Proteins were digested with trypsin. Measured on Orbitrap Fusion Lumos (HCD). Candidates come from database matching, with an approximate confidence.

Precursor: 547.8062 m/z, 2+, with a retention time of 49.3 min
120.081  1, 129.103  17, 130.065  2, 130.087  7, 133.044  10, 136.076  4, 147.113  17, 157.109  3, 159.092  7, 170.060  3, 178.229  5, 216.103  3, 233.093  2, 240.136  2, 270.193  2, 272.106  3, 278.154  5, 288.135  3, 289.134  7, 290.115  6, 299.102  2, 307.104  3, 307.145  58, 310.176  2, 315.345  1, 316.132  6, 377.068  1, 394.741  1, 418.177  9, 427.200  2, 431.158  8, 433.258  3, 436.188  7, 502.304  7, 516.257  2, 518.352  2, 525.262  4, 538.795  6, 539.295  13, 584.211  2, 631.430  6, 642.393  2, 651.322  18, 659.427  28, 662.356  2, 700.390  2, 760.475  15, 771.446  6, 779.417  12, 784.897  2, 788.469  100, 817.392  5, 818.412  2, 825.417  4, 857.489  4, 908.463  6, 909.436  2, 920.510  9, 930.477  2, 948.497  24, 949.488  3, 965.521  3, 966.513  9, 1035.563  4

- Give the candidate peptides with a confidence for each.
  RIYLLEC[Carbamidomethyl]K
Chance of being right: 99%

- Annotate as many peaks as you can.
  - y1, 147.113
- y2, 307.145
- y3, 436.188
- y5, 662.356
- y6, 825.417
- b2, 270.193
- b3, 433.258
- b5, 659.427
- b6, 788.469
- b6++, 394.741
- b7, 948.497
- y1-H2O, 129.103
- y1-NH3, 130.087
- y2-H2O, 289.134
- y2-NH3, 290.115
- y3-H2O, 418.177
- b5-NH3, 642.393
- b6-NH3, 771.446
- a5, 631.430
- a6, 760.475
- a7, 920.510
- precursor-NH3++, 539.295
- immonium C(cam), 133.044
- immonium Y, 136.076

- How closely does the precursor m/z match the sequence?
  theoretical_mz=547.8050; error=+2.2 ppm.

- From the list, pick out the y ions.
  y1, y2, y3, y5 and y6.

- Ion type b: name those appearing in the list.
  b2, b3, b5, b6 and b7.

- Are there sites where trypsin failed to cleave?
  1 missed: after R1.